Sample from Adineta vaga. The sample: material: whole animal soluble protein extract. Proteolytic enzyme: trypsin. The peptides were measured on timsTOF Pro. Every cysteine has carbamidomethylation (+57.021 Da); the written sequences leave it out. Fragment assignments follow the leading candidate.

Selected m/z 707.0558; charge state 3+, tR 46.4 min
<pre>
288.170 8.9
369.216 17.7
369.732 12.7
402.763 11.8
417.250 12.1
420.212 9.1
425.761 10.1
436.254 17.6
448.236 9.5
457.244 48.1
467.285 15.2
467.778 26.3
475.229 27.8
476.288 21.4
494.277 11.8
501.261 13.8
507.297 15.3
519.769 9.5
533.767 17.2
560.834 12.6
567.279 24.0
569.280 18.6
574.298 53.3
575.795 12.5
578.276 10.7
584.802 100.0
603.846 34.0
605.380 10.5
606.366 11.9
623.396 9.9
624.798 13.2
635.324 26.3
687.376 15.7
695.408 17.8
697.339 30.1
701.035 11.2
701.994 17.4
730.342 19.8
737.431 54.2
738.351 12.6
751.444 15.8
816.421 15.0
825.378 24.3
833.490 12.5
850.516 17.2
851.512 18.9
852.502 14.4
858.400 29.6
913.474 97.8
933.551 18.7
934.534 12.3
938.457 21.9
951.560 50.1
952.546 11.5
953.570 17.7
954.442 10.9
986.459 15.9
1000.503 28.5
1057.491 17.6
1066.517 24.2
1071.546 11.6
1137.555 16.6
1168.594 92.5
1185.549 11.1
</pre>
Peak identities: 475.229 (y4), 574.298 (y5 +V), 687.376 (y6 +I), 816.421 (y7 +E), 913.474 (y8 +P), 457.244 (y8++), 1000.503 (y9 +S), 1071.546 (y10 +A), 1168.594 (y11 +P), 584.802 (y11++), 635.324 (y12++ +T), 623.396 (b6), 737.431 (b7 +N), 369.216 (b7++), 850.516 (b8 +I), 425.761 (b8++), 951.560 (b9 +T), 476.288 (b9++), 603.846 (b12++ +PAS), 448.236 (y8-H2O++), 575.795 (y11-H2O++), 436.254 (b4-NH3), 507.297 (b5-NH3), 605.380 (b6-H2O), 606.366 (b6-NH3), 833.490 (b8-NH3), 417.250 (b8-NH3++), 933.551 (b9-H2O), 934.534 (b9-NH3), 467.285 (b9-H2O++), 467.778 (b9-NH3++)
Sequences that fit:
- QKPVAVNITPASPEIVGENR | high
Modified residues: none
Molecular formula: C92H155N27O30
Calculated mass: 2118.1433 Da
Explained intensity: 63%
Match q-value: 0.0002
Neutral mass: 2118.146 Da